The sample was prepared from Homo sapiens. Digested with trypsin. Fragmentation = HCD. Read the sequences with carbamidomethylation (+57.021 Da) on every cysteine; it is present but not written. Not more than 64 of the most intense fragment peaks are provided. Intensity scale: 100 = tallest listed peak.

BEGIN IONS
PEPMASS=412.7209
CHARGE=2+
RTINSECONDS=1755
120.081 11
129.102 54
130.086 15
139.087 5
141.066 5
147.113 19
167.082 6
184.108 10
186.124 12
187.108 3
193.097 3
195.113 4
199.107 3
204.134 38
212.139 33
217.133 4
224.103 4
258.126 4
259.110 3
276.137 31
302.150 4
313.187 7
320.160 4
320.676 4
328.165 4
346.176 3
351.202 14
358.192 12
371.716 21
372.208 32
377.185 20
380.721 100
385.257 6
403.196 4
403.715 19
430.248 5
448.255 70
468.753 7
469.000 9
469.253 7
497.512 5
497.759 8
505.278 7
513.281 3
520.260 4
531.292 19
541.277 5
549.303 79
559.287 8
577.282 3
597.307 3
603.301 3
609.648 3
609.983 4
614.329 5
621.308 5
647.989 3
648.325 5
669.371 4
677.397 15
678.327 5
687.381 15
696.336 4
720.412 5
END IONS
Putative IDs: {"M[Oxidation]KTPFGK": "99%"}
PTMs: oxidation on M1
Elemental formula: C37H61N9O10S
Calculated mass: 823.4262 Da
Matched intensity: 72%
Residues the ladder does not order: none
Explained peaks:
imm. F: 120.08
y1-H2O: 129.10
y1-NH3: 130.09
y1: 147.11
y2-H2O: 186.12
y2-NH3: 187.11
int TP: 199.11
y2: 204.13
b2-CH4SO: 212.14
b2-H2O: 258.13
b2-NH3: 259.11
b2: 276.14
b5-H2O++: 302.15
b3-CH4SO: 313.19
int TPF-H2O: 328.17
int TPF: 346.18
y3: 351.20
b3: 377.19
precursor-CH4SO++: 380.72
int TPFG: 403.20
precursor-H2O++: 403.72
y4-H2O: 430.25
y4: 448.26
y5-H2O: 531.29
y5: 549.30
b5-H2O: 603.30
b6-CH4SO: 614.33
b5: 621.31
y6: 677.40
b6: 678.33